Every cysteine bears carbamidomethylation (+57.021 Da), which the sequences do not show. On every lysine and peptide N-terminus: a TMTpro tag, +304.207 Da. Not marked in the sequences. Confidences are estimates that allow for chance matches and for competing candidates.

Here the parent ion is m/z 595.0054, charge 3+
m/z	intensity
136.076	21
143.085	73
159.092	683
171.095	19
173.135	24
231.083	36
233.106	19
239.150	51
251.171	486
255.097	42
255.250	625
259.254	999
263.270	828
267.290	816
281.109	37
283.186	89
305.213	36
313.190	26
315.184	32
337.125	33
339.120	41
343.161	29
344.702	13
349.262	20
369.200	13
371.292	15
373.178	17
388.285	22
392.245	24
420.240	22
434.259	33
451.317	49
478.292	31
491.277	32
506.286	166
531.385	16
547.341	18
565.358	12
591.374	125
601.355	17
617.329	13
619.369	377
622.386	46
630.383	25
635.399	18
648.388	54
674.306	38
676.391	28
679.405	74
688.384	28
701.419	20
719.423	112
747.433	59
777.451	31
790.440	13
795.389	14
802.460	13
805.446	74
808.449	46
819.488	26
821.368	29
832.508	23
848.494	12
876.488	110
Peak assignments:
451.32 → y1
565.36 → y2
283.19 → y2++
622.39 → y3
679.41 → y4
808.45 → y5
392.25 → b1
506.29 → b2
619.37 → b3
805.45 → b4
876.49 → b5
790.44 → y5-H2O
601.36 → b3-H2O
478.29 → a2
591.37 → a3
777.45 → a4
848.49 → a5
343.16 → int(VEGG)
159.09 → W immonium
305.21 → tag ion
Call: SNLWAVEGGNK (very strong, 99%)
Chemical formula: C67[13C]14H129N17[15N]4O23
Calculated mass: 1781.9921 Da
Precursor error: +1.3 ppm
Matched intensity: 29%
Backbone bonds with an ion: 10 of 10
Source protein: Prenylcysteine oxidase 1 (Pcyox1, G3HXK8)
Position in protein: 245-255
Measured neutral mass: 1781.994 Da
Cleavage: one end was not made by the enzyme
Order taken from the database: none

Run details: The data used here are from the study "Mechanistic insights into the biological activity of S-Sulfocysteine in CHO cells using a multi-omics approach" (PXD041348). The analysed material came from Cricetulus griseus. The sample: run type: fraction series; strain: CHO-K1 GS; material: cells; extract: tryptic peptides, high pH reversed-phase fraction; fraction: fraction 3. The digestion used trypsin. The instrument was timsTOF Pro.